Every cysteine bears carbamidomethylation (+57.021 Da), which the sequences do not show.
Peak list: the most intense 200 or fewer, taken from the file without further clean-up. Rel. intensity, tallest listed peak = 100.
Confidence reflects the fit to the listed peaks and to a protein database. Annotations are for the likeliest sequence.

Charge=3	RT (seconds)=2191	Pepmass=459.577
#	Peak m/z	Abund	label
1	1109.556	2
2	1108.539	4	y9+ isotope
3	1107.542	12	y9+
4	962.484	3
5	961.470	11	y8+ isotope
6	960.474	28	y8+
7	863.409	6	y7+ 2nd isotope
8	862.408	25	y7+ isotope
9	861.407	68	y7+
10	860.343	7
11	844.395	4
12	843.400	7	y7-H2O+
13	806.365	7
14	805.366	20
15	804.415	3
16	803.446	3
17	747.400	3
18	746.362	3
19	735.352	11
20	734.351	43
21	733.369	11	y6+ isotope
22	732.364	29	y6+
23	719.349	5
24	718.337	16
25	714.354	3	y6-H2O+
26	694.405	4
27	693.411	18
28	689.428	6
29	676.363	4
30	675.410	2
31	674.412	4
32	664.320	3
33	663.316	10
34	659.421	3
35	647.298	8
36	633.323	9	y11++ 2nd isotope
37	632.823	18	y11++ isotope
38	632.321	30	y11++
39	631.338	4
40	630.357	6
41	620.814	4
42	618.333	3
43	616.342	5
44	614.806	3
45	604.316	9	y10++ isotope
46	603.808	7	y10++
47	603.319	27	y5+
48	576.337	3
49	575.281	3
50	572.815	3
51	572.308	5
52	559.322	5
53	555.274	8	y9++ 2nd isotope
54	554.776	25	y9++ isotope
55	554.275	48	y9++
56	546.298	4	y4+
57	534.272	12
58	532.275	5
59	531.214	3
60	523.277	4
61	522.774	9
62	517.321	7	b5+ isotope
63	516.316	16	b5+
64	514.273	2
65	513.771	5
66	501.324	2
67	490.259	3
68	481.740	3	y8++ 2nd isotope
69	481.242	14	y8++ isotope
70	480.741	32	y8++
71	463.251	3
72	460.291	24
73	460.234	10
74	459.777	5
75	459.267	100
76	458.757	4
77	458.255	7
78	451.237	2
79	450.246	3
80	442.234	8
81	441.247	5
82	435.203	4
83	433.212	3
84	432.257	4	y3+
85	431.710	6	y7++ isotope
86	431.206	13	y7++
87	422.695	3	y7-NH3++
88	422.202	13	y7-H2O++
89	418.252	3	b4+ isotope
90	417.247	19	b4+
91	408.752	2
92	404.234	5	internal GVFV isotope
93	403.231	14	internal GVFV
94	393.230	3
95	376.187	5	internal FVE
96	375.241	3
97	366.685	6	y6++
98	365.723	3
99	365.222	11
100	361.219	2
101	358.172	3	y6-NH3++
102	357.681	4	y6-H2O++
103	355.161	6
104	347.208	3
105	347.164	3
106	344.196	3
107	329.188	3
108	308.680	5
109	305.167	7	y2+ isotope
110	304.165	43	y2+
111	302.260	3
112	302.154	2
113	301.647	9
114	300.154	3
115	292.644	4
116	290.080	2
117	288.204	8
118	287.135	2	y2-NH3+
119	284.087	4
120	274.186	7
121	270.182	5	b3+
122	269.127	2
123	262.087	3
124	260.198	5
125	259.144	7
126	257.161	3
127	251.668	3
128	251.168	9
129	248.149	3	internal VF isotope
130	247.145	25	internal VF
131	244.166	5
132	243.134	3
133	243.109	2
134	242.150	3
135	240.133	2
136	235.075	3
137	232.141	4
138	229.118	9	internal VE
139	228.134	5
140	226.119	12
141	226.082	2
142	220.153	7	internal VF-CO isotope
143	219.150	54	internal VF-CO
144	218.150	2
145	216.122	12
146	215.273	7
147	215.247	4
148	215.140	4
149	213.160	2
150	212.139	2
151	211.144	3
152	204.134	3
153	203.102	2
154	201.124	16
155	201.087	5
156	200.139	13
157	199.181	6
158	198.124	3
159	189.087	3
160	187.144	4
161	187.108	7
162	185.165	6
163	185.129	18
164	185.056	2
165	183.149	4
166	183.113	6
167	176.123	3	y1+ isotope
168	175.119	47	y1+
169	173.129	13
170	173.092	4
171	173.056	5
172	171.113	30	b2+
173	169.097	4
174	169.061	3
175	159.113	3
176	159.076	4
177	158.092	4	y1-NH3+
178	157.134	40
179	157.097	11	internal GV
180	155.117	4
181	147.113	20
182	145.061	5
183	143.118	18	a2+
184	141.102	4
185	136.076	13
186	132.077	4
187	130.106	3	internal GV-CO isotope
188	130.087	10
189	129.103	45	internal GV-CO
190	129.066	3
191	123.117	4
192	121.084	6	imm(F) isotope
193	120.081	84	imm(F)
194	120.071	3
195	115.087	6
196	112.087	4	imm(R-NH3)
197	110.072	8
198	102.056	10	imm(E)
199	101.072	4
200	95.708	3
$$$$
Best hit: IGVFVEEGNKER (confidence 99%)
PTMs: none
Monoisotopic mass: 1375.7096 Da
Matched intensity: 51%
Backbone bonds with an ion: 11 of 11
Organism: Ectocarpus siliculosus
Observed mass: 1375.709 Da
Stretches of unproven order: none
Looks chimeric with: LSADDIER, 2+, precursor 459.73. Ions: b2+ 201.12, y4+ 532.28, y5+ 647.30, y6+ 718.34, y7+ 805.37

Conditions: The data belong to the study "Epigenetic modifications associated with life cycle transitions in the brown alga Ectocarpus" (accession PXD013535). organism=Ectocarpus siliculosus. Recorded for this sample: strain: Ec32; material: histones from isolated nuclei; extract: acid-extracted histones, SDS-PAGE gel band, protease digest. The enzyme used for digestion was trypsin. MS instrument: Q Exactive HF-X | fragmentation: HCD.